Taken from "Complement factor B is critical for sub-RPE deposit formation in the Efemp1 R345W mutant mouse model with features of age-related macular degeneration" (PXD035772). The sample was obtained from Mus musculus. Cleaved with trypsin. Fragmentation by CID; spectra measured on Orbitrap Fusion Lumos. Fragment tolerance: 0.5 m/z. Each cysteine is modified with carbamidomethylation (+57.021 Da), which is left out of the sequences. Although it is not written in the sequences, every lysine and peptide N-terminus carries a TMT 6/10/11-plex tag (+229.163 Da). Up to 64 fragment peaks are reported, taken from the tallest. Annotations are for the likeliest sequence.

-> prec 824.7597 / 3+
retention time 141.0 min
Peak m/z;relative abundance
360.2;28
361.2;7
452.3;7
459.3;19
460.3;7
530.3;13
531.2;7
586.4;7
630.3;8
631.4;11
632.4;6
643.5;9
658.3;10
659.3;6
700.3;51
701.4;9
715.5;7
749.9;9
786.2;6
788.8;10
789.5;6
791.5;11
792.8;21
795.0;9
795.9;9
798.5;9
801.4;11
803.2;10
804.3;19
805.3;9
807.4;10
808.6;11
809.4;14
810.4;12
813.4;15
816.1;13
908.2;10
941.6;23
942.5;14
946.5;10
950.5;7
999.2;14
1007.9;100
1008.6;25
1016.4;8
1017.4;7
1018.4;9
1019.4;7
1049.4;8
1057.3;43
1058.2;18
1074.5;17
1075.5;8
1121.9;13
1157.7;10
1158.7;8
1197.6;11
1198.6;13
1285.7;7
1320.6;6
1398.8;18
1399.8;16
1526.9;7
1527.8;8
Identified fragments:
y3 360.2
y3 isotope 361.2
y4 459.3
y4 isotope 460.3
y5 530.3
b9++ 643.5
y6 or y11++ 658.3
b4 or b10++ 700.3
y7-NH3 801.4
b5 813.4
b13++ 908.2
b6 941.6
b6 isotope 942.5
y8 946.5
b15++ 1007.9
b16++ 1057.3
y9 1074.5
y9 isotope 1075.5
b8 1157.7
b8 isotope 1158.7
b9 1285.7
b10 1398.8
b10 isotope 1399.8
b11 1526.9
b11 isotope 1527.8
Potential peptides:
1. EDLILQSEQIQQCQAVQGR 0.99
Mods: only the fixed ones
Molecular formula: C100[13C]4H175N30[15N]O36S
Error: -2.8 ppm
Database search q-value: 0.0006
Organism: Mus musculus